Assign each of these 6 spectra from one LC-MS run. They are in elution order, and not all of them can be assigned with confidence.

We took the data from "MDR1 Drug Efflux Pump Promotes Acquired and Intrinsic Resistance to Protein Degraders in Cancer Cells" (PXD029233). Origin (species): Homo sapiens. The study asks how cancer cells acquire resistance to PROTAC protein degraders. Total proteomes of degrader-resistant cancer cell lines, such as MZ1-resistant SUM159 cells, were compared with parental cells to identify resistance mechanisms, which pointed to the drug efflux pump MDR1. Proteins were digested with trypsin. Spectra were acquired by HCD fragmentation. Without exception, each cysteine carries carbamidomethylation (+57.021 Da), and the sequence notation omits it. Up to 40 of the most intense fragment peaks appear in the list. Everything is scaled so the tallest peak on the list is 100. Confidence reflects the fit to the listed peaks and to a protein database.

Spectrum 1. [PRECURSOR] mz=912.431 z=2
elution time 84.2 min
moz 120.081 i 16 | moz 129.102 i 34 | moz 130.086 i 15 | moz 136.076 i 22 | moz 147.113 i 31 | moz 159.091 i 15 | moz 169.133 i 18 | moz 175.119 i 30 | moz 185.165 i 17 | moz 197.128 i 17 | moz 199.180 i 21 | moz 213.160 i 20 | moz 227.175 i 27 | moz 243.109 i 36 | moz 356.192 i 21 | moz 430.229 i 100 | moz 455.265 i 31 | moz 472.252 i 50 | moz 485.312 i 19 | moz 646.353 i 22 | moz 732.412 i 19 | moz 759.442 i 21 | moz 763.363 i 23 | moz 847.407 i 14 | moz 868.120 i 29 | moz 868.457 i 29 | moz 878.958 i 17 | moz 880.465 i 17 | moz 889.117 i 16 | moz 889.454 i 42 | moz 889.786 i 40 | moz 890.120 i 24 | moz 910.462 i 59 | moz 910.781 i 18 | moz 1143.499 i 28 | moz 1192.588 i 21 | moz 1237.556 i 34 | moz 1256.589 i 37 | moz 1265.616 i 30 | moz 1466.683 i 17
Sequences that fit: {"LTGAGWGGCTVSM[Oxidation]VPADK isolated at M+1": 0.60}
Assigned peaks:
y1-H2O	129.10
y1-NH3	130.09
y1	147.11
imm W	159.09
b2-H2O	197.13
y4	430.23
y7	763.36
y12	1237.56

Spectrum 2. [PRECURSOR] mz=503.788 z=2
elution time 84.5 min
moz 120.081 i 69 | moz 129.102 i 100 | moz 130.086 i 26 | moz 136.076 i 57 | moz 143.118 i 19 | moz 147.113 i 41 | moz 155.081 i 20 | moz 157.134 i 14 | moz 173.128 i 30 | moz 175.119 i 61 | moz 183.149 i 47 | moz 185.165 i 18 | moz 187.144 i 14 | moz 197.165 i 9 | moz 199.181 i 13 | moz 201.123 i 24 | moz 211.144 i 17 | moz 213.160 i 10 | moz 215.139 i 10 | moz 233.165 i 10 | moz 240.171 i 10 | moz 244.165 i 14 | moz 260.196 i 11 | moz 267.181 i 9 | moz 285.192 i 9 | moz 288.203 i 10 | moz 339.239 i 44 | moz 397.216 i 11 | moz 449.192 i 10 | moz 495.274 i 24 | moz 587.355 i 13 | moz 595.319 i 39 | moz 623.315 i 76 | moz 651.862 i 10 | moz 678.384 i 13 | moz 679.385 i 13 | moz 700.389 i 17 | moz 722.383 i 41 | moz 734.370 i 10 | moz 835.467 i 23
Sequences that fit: {"[Carbamyl]-KLVGYLDR": 0.85}
Mods: carbamylation on the N-terminus
Assigned peaks:
imm Y	136.08
y1	175.12
b2-H2O	267.18
b2	285.19
parent-NH3²⁺	495.27
y5	623.32
y6	722.38
y7	835.47

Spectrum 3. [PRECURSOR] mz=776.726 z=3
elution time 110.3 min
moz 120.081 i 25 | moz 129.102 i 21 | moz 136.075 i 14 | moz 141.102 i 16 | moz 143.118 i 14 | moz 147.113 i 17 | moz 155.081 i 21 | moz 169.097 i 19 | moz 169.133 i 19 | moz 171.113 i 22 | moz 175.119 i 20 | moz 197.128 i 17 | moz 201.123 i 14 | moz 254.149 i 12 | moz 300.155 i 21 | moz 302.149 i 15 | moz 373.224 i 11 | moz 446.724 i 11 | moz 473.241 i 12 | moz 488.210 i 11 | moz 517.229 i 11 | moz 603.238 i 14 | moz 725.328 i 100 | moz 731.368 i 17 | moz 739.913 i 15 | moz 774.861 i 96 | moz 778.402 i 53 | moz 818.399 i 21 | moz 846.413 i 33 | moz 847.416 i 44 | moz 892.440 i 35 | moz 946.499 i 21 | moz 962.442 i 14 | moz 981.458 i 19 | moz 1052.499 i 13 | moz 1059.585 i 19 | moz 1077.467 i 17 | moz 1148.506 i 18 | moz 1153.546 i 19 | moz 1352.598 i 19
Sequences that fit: {"LVTREEFAIM[Oxidation]QTPAGELYDK isolated at M+1": 0.55}
Assigned peaks:
imm F	120.08
y1-H2O	129.10
imm Y	136.08
y1	147.11
y8²⁺	446.72
y8	892.44
b8	946.50
b9	1059.59

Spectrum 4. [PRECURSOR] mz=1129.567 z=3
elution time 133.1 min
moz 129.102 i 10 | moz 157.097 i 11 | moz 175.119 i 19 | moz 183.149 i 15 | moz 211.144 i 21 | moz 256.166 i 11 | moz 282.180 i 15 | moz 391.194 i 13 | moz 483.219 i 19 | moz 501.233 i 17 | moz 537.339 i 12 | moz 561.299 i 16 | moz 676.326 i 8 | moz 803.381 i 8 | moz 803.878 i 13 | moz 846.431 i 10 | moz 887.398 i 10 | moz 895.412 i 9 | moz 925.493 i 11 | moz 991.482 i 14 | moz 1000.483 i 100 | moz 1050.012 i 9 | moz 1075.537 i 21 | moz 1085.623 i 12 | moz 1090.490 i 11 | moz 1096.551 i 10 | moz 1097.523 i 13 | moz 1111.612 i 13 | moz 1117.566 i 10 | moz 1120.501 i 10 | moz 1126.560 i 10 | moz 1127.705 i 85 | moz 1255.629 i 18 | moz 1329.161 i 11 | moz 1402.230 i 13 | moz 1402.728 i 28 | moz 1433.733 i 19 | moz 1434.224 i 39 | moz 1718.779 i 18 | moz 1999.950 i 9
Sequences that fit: {"TGTGTTPLFSTATPGYTM[Oxidation]ASGSVYSPPTRPLPR isolated at M+1": 0.50, "TGTGTTPLFSTATP[Oxidation]GYTMASGSVYSPPTRPLPR isolated at M+1": 0.05}
The doubt is over which residue is modified.
Assigned peaks, assuming the first:
y1	175.12
b6-H2O	501.23
y20²⁺	1075.54
b12-H2O	1117.57
y24²⁺	1255.63
y25²⁺	1329.16
y27-CH4SO²⁺	1402.23
y27-CH4SO²⁺ iso1	1402.73
y27²⁺	1434.22

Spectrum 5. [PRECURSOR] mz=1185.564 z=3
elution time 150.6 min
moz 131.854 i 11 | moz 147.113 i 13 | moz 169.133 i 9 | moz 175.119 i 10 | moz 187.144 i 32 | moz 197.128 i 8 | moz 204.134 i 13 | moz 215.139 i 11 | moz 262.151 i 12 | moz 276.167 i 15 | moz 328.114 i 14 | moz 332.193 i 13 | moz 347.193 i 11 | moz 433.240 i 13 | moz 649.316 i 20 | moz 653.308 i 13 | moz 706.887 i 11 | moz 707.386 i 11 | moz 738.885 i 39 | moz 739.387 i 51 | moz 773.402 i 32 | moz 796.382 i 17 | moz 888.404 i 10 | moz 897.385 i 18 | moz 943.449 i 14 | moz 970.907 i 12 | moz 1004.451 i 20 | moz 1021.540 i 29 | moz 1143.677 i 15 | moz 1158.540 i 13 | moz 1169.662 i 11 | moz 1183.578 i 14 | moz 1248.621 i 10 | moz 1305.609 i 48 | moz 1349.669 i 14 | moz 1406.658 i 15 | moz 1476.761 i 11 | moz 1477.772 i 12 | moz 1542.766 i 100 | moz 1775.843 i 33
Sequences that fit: {"LSDISPIGRDPSESSFSSATLTPSSTCPSLVDSR isolated at M+1": 0.60}
Assigned peaks:
y1	175.12
y2	262.15
y12²⁺	653.31
y22²⁺	1158.54
y12	1305.61
b13-H2O	1349.67
y13	1406.66
b17	1775.84

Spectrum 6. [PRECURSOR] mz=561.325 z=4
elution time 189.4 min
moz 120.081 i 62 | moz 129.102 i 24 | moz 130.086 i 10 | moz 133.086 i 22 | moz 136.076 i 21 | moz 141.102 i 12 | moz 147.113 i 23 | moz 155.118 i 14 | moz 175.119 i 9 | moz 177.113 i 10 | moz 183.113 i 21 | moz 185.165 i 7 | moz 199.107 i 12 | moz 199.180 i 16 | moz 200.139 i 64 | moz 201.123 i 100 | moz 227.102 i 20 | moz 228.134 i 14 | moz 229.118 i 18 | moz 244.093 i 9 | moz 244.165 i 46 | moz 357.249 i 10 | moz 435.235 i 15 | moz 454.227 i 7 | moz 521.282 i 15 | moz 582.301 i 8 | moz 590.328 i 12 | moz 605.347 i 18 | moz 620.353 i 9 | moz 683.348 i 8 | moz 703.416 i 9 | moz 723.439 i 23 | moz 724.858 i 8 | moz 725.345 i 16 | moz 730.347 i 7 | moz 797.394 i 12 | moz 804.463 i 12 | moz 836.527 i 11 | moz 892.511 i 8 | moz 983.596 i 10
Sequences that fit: {"NLPLHELITPEFISTFIKK isolated at M+2": 0.85}
Mods: none
Assigned peaks:
imm F	120.08
y1-H2O	129.10
y1-NH3	130.09
y1	147.11
a2	200.14
b2	228.13
int. PLHEL	590.33
y10²⁺	605.35
int. PLHELI	703.42
y6	723.44
y7	836.53
y8	983.60